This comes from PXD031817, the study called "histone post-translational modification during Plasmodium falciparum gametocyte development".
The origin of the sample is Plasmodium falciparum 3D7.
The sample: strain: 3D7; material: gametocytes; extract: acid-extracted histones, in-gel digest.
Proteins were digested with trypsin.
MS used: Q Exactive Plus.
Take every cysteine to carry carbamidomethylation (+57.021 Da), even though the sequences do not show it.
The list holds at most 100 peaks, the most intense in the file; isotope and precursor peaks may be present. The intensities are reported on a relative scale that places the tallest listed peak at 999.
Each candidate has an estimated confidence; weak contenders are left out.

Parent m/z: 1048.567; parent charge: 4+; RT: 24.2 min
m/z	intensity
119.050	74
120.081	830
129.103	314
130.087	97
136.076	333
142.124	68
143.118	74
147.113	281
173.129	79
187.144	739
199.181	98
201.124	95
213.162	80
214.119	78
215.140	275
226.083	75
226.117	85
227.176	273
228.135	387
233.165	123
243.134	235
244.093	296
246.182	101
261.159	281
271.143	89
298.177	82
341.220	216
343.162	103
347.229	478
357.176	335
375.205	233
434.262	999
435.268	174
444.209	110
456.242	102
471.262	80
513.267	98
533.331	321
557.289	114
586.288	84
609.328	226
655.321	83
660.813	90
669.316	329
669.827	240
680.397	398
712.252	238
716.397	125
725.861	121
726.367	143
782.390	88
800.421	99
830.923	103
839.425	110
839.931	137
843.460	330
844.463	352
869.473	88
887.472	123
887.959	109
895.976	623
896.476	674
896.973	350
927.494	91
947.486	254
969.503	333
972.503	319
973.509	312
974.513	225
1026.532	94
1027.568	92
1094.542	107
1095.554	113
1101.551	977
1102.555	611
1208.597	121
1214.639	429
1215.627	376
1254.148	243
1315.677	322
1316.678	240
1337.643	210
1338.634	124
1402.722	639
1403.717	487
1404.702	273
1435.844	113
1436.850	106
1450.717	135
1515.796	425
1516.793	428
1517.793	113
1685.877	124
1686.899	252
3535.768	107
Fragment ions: 147.113 [y1 +K], 246.182 [y2 +V], 347.229 [y3 +T], 434.262 [y4 +S], 533.331 [y5 +V], 680.397 [y6 +F], 843.460 [y7 +Y], 972.503 [y8 +E], 1101.551 [y9 +E], 1214.639 [y10 +L], 1315.677 [y11 +T], 1402.722 [y12 +S], 1515.796 [y13 +L], 1685.877 [y15 +GI], 215.140 [b2 +TI], 444.209 [b4 +DN], 557.289 [b5 +L], 800.421 [b7 +DK], 947.486 [b8 +F], 1094.542 [b9 +F], 1208.597 [b10 +N], 1337.643 [b11 +E], 669.316 [b11 2+], 1450.717 [b12 +L], 725.861 [b12 2+], 839.425 [b14 2+ +LN], 895.976 [b15 2+ +L], 969.503 [b16 2+ +F], 129.103 [y1-H2O], 130.087 [y1-NH3], 660.813 [b11-NH3 2+], 830.923 [b14-NH3 2+], 887.472 [b15-NH3 2+], 187.144 [a2], 173.129 [internal LS-CO], 199.181 [internal LL-CO], 201.124 [internal LS], 214.119 [internal NV], 226.083 [internal NE-H2O], 227.176 [internal LL], 228.135 [internal NL], 233.165 [internal LF-CO], 243.134 [internal EL], 244.093 [internal NE], 261.159 [internal LF], 341.220 [internal LLN], 343.162 [internal IDN], 357.176 [internal NEL], 375.205 [internal NLF], 456.242 [internal IDNL], 120.081 [Imm-F], 136.076 [Imm-Y], 435.268 [y4 isotope], 726.367 [b12 2+ isotope], 839.931 [b14 2+ isotope], 844.463 [y7 isotope], 896.476 [b15 2+ isotope], 896.973 [b15 2+ 2nd isotope], 973.509 [y8 isotope], 974.513 [y8 2nd isotope], 1095.554 [b9 isotope], 1102.555 [y9 isotope], 1316.678 [y11 isotope], 1403.717 [y12 isotope], 1516.793 [y13 isotope], 1517.793 [y13 2nd isotope]
Leading candidate: TIDNLDKFFNELLNLFLIENVGILSTLEEYFVSTVK
Match confidence: almost certain
Theoretical neutral mass: 4190.2079 Da | Explained intensity: 83% | Source protein: Osmiophilic body protein G377 (PF3D7_1250100, Q8I4T3) | Residues: 552-587 | Taxon: Plasmodium falciparum